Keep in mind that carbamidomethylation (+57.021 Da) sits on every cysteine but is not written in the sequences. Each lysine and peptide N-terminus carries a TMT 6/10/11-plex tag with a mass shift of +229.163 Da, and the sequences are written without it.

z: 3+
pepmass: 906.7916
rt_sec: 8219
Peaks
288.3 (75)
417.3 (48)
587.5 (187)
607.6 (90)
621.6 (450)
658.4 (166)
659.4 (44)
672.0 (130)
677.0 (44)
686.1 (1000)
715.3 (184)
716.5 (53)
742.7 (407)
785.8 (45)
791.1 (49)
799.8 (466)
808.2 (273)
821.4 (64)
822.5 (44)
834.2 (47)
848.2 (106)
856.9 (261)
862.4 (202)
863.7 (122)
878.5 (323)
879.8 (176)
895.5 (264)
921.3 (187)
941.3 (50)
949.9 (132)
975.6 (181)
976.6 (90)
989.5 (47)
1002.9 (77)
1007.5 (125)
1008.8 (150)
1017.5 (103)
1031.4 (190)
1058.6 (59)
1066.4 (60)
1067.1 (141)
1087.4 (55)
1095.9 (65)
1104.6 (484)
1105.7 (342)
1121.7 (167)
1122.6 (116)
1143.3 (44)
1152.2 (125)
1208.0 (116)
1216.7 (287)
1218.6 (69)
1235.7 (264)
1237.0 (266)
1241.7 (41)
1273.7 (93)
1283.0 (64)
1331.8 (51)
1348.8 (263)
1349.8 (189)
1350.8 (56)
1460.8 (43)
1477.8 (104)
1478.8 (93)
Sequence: ELNEFLEHELNNEGYAGLELR
Probability: 0.99
Modified residues: only the fixed ones
Molecular formula: C117[13C]4H185N30[15N]O40
Monoisotopic mass: 2717.3500 Da
Precursor error: +1.1 ppm
Share of listed intensity explained: 75%
Cleavages seen: 15 of 20
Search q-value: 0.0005
Organism: Paratrimastix pyriformis
Measured neutral mass: 2717.353 Da
Termini: one end was not made by the enzyme
Assignments: 686.1 -> b9 2+; 1104.6 -> b7; 799.8 -> b11 2+; 621.6 -> b8 2+; 742.7 -> b10 2+; 1105.7 -> b7 M+1; 878.5 -> y8; 808.2 -> y14 2+; 1235.7 -> y11; 1348.8 -> y12; 856.9 -> b12 2+; 862.4 -> b5; 1031.4 -> b15 2+; 1349.8 -> y12 M+1; 921.3 -> b13 2+; 587.5 -> y5; 715.3 -> b4; 975.6 -> b6; 1121.7 -> y10; 658.4 -> y6; 949.9 -> b14 2+; 1007.5 -> y9; 863.7 -> y15-H2O 2+; 1122.6 -> y10 M+1; 1477.8 -> y13; 1478.8 -> y13 M+1; 976.6 -> b6 M+1; 1002.9 -> y17 2+; 288.3 -> y2; 1218.6 -> y11-NH3; 821.4 -> y7; 1066.4 -> b16 2+; 716.5 -> b4 M+1; 1331.8 -> y12-NH3; 417.3 -> y3; 989.5 -> y9-H2O; 659.4 -> y6 M+1; 822.5 -> y7 M+1; 1460.8 -> y13-NH3; 1241.7 -> b8

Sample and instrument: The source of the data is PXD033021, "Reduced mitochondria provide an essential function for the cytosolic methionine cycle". Sampled organism(s): Paratrimastix pyriformis. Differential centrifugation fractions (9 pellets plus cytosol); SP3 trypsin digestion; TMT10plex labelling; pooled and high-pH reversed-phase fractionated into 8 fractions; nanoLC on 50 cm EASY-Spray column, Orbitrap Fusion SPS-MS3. Recorded for this sample: material: cells; tmt channels: differential centrifugation subcellular fractions (LOPIT). Proteins were digested with trypsin. Measured on Orbitrap Fusion (CID). The fragment scans are low resolution (about ±0.5 m/z).